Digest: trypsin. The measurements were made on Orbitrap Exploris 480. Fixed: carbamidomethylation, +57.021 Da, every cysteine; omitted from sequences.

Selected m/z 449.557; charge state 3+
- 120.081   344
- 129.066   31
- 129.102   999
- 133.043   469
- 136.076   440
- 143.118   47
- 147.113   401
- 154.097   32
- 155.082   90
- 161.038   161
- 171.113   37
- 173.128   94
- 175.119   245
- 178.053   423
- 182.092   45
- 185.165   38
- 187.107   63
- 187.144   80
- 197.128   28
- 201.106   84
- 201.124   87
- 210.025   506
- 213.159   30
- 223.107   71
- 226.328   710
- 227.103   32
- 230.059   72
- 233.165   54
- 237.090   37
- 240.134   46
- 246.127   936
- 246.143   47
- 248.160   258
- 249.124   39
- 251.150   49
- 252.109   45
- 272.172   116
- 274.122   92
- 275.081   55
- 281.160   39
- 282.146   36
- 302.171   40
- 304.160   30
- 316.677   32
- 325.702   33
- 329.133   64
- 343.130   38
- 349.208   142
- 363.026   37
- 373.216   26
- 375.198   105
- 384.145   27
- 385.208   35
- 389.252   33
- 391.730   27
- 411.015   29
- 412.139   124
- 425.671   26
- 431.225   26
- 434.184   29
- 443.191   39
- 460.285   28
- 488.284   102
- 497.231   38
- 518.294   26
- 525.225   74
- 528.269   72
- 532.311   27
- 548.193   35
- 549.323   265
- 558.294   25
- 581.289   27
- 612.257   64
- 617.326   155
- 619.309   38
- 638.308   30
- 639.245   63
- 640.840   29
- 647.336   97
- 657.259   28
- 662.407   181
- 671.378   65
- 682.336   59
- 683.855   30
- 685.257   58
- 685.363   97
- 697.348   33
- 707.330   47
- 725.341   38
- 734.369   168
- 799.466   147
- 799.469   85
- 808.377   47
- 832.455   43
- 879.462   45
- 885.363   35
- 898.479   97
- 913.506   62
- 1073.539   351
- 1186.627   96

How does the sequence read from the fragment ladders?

The precursor sits at m/z 449.557 with charge 3+, so the neutral mass is 1345.649 Da.

y fragments, read from the C-terminus, starting with one water and one proton (19.018):
y1 147.113: +128.095 = K
y2 248.160: +101.047 = T
y3 349.208: +101.048 = T
y5 549.323: +200.115 = possibly L/I + S, or T + V
y6 662.407: +113.084 = L/I
y7 799.466: +137.059 = H
y8 913.506: +114.040 = N
y9 1073.539: +160.033 = C(+57.02)
y10 1186.627: +113.088 = L/I
Final y -> MH+: 160.03 = C(+57.02)

b series, read from the N-terminus, starting from a proton (1.007):
b2 274.122: +273.115 = possibly C(+57.02) + L/I, or S + W
b4 548.193: +274.071 = possibly C(+57.02) + N
b5 685.257: +137.064 = H
b7 885.363: +200.106 = possibly L/I + S, or T + V

Between the cleavages of b 885.363 and y 549.323, by the precursor mass: 87.02 = S
Between the cleavages of b 885.363 and y 349.208, by the precursor mass: 113.09 = L/I

For the matched peptide, CICNHLSLTTK, the calculated mass is 1345.648 Da. The masses do not tell L from I, so that choice is not read from the ladders.

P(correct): 99%
Fragment annotation:
129.10: y1-H2O
133.04: a1
147.11: y1
246.13: a2
248.16: y2
274.12: b2
302.17: int SLT
343.13: b5^2
349.21: y3
391.73: y7-NH3^2
412.14: int CNH
434.18: b7-H2O^2
443.19: b7^2
525.23: int ICNH
528.27: y9-H2O^2
548.19: b4
549.32: y5
657.26: a5
662.41: y6
685.26: b5
799.47: y7
885.36: b7
913.51: y8
1073.54: y9
1186.63: y10